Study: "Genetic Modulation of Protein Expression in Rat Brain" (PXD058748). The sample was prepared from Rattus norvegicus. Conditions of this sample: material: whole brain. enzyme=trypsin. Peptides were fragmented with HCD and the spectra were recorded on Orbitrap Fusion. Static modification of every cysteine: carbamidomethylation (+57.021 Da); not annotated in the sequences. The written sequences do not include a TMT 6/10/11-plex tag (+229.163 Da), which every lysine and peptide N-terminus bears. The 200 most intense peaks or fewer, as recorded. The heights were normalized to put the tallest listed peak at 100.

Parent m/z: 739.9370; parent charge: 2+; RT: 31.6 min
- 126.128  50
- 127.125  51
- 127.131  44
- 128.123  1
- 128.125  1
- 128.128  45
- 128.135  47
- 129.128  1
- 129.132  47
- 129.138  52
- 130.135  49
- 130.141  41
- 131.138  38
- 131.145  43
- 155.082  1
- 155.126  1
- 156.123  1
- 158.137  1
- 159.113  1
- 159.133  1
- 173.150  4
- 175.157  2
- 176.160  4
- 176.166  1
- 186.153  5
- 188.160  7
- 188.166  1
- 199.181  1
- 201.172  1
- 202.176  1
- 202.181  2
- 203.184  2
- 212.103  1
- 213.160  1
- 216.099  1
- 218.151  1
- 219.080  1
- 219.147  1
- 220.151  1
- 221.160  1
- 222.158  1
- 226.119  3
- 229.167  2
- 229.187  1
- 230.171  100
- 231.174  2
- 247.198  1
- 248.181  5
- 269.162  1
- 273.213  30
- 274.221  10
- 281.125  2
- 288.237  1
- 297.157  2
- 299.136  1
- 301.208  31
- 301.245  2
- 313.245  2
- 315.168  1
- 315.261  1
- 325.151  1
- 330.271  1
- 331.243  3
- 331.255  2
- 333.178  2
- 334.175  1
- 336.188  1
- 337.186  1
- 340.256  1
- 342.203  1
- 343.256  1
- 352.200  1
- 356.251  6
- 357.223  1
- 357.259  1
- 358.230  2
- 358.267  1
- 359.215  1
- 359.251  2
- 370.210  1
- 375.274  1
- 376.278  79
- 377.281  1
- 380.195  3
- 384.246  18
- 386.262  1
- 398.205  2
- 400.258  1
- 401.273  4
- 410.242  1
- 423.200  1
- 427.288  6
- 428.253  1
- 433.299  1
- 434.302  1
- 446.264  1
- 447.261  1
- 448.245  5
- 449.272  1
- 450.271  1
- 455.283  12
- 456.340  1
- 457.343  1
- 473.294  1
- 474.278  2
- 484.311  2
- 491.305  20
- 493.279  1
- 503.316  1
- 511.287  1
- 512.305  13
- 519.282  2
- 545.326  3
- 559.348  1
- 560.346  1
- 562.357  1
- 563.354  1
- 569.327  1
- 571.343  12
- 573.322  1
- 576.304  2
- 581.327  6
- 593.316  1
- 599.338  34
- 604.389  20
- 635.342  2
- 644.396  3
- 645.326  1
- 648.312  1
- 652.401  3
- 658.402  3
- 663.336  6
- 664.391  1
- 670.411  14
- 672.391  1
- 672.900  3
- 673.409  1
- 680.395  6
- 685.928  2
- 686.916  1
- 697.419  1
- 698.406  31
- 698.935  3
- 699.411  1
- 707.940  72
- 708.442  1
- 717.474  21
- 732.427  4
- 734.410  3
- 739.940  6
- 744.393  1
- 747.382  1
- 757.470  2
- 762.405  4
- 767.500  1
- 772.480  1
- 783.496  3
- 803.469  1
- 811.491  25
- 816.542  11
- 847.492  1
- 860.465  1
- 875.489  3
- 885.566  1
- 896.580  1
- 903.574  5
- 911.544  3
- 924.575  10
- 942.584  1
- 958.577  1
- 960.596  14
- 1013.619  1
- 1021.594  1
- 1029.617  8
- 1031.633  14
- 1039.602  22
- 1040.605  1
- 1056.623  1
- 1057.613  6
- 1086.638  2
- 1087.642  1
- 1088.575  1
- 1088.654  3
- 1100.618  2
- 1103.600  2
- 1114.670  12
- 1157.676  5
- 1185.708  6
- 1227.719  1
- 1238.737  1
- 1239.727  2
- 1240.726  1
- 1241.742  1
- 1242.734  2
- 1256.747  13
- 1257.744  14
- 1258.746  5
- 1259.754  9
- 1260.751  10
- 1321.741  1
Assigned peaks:
reporter ion 126.128
reporter ion 127.125
reporter ion 127.131
reporter ion 128.123
reporter ion 128.125
reporter ion 128.128
reporter ion 128.135
reporter ion 129.128
reporter ion 129.132
reporter ion 129.138
reporter ion 130.135
reporter ion 130.141
reporter ion 131.138
reporter ion 131.145
int AGS 216.099
tag ion 230.171
tag ion isotope 231.174
a1 273.213
b1 301.208
int AGSV 315.168
int LLD 342.203
y1-H2O 358.267
y1-NH3 359.251
y1 376.278
y1 isotope 377.281
b2-CH4SO 384.246
y5-NH3++ 400.258
b2 448.245
b3-CH4SO 455.283
y2-H2O 473.294
y2-NH3 474.278
y2 491.305
b4-CH4SO 512.305
b3 519.282
b4 576.304
y9-NH3++ 581.327
b5-CH4SO 599.338
y3 604.389
a5 635.342
b5-H2O 645.326
b5 663.336
b6-CH4SO 698.406
b6-CH4SO isotope 699.411
precursor-CH4SO++ 707.940
precursor-CH4SO++ isotope 708.442
y4 717.474
a6 734.410
precursor++ 739.940
b6-H2O 744.393
b6 762.405
b7-CH4SO 811.491
y5 816.542
a7 847.492
b7 875.489
y6-H2O 885.566
y6 903.574
b8-CH4SO 924.575
y7-H2O 942.584
y7 960.596
y8-H2O 1013.619
y8 1031.633
b9-CH4SO 1039.602
b9-CH4SO isotope 1040.605
b9 1103.600
y9-CH4SO 1114.670
Proposed peptides:
1. AM[Oxidation]AGSVLLDK, probability 0.99
Elemental formula: C59[13C]8H117N13[15N]2O19S
Calculated monoisotopic mass: 1477.8580 Da
Error: +1.0 ppm
Cleavages seen: 9 of 9
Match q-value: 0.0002
Neutral mass: 1477.859 Da
Order taken from the database: none